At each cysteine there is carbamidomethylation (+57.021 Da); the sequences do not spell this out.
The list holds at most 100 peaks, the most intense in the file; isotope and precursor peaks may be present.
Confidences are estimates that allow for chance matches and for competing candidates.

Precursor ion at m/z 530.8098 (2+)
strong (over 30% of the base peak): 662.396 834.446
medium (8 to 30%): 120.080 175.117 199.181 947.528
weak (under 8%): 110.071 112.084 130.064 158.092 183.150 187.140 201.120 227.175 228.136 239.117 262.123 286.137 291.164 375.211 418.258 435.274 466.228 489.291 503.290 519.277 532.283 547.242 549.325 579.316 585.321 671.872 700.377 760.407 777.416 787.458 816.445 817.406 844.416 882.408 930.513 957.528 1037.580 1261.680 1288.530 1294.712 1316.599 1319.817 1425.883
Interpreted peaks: 175.117 is y1 +R; 435.274 is y3 +FL; 549.325 is y4 +N; 662.396 is y5 +I; 777.416 is y6 +D; 834.446 is y7 +G; 947.528 is y8 +L; 227.175 is b2 +LL; 158.092 is y1-NH3; 760.407 is y6-NH3; 816.445 is y7-H2O; 817.406 is y7-NH3; 930.513 is y8-NH3; 199.181 is a2; 228.136 is internal-IN; 286.137 is internal-LGD; 120.080 is imm F
ID: LLGDINFLR
Match confidence: 99%
Runners-up: none close
Modifications: none
Formula: C49H81N13O13
Monoisotopic mass: 1059.6077 Da
Mass error: -2.5 ppm
Intensity explained: 74%
Bonds covered: 7 of 8
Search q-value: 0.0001
Species: Oryctolagus cuniculus
Precursor neutral mass: 1059.605 Da

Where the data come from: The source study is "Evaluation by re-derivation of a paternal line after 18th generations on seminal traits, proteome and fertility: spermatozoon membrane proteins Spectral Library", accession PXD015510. The sample derives from Oryctolagus cuniculus cuniculus. Sample details: strain: paternal line R; material: spermatozoa. Cleaved with trypsin. Tandem mass spectra were obtained on TripleTOF 5600.